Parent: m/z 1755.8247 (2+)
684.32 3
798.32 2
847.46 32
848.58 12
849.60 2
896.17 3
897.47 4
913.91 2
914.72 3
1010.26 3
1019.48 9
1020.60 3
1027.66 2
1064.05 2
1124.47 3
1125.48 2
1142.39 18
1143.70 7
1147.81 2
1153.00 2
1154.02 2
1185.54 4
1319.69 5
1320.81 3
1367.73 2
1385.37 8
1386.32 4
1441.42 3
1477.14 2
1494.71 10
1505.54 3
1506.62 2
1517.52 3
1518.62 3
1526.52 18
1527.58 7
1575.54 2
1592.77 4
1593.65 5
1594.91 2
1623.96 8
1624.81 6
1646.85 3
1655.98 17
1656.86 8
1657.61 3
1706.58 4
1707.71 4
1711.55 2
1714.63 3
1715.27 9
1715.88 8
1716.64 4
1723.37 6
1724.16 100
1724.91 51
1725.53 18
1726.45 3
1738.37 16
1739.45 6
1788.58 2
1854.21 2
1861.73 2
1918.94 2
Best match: AEGSDVANAVLDGADC[Carbamidomethyl]IM[Oxidation]LSGETAKGDYPLEAVR
Reliability: very likely
Other candidates: none
Calculated monoisotopic mass: 3509.6290 Da | Precursor mass error: +1.7 ppm | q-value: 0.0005 | Source protein: Pyruvate kinase PKM (Pkm, P52480) | Observed mass: 3509.635 Da
Peaks accounted for:
684.32 3 y6
798.32 2 b9-NH3
847.46 32 y7
848.58 12 y7 13C
849.60 2 none
896.17 3 none
897.47 4 b10-NH3
913.91 2 none
914.72 3 none
1010.26 3 none
1019.48 9 y9
1020.60 3 y9 13C
1027.66 2 none
1064.05 2 none
1124.47 3 b12-H2O
1125.48 2 none
1142.39 18 b12
1143.70 7 none
1147.81 2 none
1153.00 2 none
1154.02 2 none
1185.54 4 none
1319.69 5 y12
1320.81 3 y12 13C
1367.73 2 none
1385.37 8 none
1386.32 4 none
1441.42 3 none
1477.14 2 none
1494.71 10 none
1505.54 3 none
1506.62 2 none
1517.52 3 none
1518.62 3 none
1526.52 18 y29++
1527.58 7 none
1575.54 2 none
1592.77 4 y15
1593.65 5 none
1594.91 2 none
1623.96 8 none
1624.81 6 none
1646.85 3 none
1655.98 17 y32++
1656.86 8 none
1657.61 3 none
1706.58 4 none
1707.71 4 none
1711.55 2 none
1714.63 3 none
1715.27 9 none
1715.88 8 none
1716.64 4 none
1723.37 6 none
1724.16 100 none
1724.91 51 none
1725.53 18 none
1726.45 3 none
1738.37 16 none
1739.45 6 none
1788.58 2 none
1854.21 2 none
1861.73 2 none
1918.94 2 b19

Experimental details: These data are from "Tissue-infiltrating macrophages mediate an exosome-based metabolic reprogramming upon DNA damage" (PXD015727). Origin (species): Mus musculus. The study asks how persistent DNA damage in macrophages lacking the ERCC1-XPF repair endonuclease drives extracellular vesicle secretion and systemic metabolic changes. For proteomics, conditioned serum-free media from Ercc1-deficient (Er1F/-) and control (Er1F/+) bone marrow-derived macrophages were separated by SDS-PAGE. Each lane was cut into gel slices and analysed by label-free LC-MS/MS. Sample details: run type: fraction series; material: bone marrow-derived macrophage conditioned medium; medium: serum-free medium; time: 24 hours culture; extract: SDS-PAGE gel slices, in-gel trypsin digest. Peptides were produced with trypsin as the protease. The mass spectrometer used for acquisition was LTQ Orbitrap. Fragment tolerance: 0.5 m/z.